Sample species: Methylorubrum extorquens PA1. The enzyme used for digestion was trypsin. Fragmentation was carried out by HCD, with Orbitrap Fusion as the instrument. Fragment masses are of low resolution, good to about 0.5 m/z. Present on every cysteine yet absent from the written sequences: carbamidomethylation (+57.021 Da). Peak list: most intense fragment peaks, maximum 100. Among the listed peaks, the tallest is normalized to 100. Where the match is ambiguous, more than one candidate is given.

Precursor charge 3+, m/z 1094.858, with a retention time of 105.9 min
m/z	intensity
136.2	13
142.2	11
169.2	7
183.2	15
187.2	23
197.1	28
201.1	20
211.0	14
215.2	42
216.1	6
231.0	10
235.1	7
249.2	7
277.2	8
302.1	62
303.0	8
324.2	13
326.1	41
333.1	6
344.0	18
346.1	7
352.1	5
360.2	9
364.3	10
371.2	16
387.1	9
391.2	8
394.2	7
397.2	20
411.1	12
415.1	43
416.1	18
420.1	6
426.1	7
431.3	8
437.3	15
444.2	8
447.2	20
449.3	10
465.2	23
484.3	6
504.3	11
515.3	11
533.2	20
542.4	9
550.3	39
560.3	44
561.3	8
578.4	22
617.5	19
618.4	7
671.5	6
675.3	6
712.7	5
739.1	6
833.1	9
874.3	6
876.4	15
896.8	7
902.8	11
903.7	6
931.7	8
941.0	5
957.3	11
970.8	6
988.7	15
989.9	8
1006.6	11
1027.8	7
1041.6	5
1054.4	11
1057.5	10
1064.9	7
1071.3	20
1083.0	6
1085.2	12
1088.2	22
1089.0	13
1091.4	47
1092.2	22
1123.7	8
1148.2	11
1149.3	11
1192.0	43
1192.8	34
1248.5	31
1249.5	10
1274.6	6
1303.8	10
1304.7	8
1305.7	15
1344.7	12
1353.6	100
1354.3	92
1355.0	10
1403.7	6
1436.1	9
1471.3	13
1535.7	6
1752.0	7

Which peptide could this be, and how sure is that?
  LTEAYPILSIEDGMSEDDWEGWKLLTDR (0.99)

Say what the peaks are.
m/z 391.2: y3+ +TDR
m/z 504.3: y4+ +L
m/z 617.5: y5+ +L
m/z 931.7: y7+ +WK
m/z 1303.8: y10+ +WEG
m/z 941.0: y15++
m/z 1091.4: y18++ +EDG
m/z 1192.0: y20++ +SI
m/z 1248.5: y21++ +L
m/z 1353.6: y23++ +PI
m/z 902.8: y23+++
m/z 1057.5: y27+++
m/z 215.2: b2+ +LT
m/z 344.0: b3+ +E
m/z 415.1: b4+ +A
m/z 578.4: b5+ +Y
m/z 675.3: b6+ +P
m/z 197.1: b2-H2O+
m/z 326.1: b3-H2O+
m/z 397.2: b4-H2O+
m/z 560.3: b5-H2O+
m/z 187.2: a2+
m/z 550.3: a5+
m/z 988.7: y8+ or b9+
m/z 1148.2: y19++ or b20++
m/z 136.2: immonium Y
m/z 561.3: b5-H2O+ 13C
m/z 618.4: y5+ 13C

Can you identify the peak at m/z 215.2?
m/z 215.2 = b2+; the first 2 residues (LT), charge 1+.

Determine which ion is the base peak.
m/z 1353.6 is labelled y23++, which refers to the last 23 residues (PILSIEDGMSEDDWEGWKLLTDR), charge 2+.